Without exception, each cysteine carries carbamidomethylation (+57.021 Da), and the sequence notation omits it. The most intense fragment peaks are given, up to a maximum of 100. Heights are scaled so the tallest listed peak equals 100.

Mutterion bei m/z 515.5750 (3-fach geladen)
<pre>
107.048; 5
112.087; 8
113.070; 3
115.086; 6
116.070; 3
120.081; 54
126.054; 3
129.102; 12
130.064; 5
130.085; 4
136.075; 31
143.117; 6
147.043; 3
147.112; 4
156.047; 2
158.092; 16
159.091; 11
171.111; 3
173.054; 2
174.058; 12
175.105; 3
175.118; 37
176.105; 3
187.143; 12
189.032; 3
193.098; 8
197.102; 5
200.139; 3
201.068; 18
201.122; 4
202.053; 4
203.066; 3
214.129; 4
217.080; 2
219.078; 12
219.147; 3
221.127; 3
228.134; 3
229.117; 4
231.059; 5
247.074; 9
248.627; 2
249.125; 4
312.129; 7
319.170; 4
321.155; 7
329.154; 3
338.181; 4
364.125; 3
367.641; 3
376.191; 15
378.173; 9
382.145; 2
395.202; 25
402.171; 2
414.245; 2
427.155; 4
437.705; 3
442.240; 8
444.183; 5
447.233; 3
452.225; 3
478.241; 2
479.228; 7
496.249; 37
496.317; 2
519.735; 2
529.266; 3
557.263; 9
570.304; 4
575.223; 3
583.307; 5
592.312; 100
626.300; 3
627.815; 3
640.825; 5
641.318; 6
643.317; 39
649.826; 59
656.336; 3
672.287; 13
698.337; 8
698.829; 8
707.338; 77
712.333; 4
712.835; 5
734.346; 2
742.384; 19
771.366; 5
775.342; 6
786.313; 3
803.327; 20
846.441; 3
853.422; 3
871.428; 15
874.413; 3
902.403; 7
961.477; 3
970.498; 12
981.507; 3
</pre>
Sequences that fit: {"MDDGRVEVFTGYR": "secure, 99%"}
Share of listed intensity explained: 72%; Source protein: Glutamate dehydrogenase (gdhA, A0A0K2G876); Observed mass: 1543.703 Da
Marked peaks: {"112.087": "R-NH3 immonium", "120.081": "F immonium", "136.075": "Y immonium", "158.092": "y1-NH3", "173.054": "internal DG", "175.118": "y1", "201.122": "internal VE-CO", "203.066": "internal DD-CO", "214.129": "internal GR", "219.078": "a2", "221.127": "internal FT-CO", "229.117": "internal VE", "231.059": "internal DD", "247.074": "b2", "248.627": "y4^2+", "249.125": "internal FT", "321.155": "y2-NH3", "329.154": "internal DGR", "338.181": "y2", "378.173": "y3-NH3", "395.202": "y3", "402.171": "b7^2+", "442.240": "internal GRVE", "444.183": "internal DDGR", "478.241": "y4-H2O", "479.228": "y4-NH3", "496.249": "y4", "575.223": "b5", "583.307": "y10-H2O^2+", "592.312": "y10^2+", "640.825": "y11-H2O^2+", "641.318": "y11-NH3^2+", "643.317": "y5", "649.826": "y11^2+", "698.337": "y12-H2O^2+", "698.829": "y12-NH3^2+", "707.338": "y12^2+", "742.384": "y6", "775.342": "a7", "786.313": "b7-NH3", "803.327": "b7", "853.422": "y7-H2O", "871.428": "y7", "902.403": "b8", "970.498": "y8"}

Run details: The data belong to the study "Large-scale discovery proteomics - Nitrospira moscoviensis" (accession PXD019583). Material from Nitrospira moscoviensis was analysed. Sample conditions: run type: fraction series; strain: M-1; genome: NZ_CP011801.1; material: cells; medium: NOB mineral salts medium with nitrite; setting: membrane bioreactor, steady state; extract: soluble protein fraction, high pH reversed-phase fractionated; fraction: high pH fraction 3. For digestion, trypsin was used. The measurements were made on Q Exactive.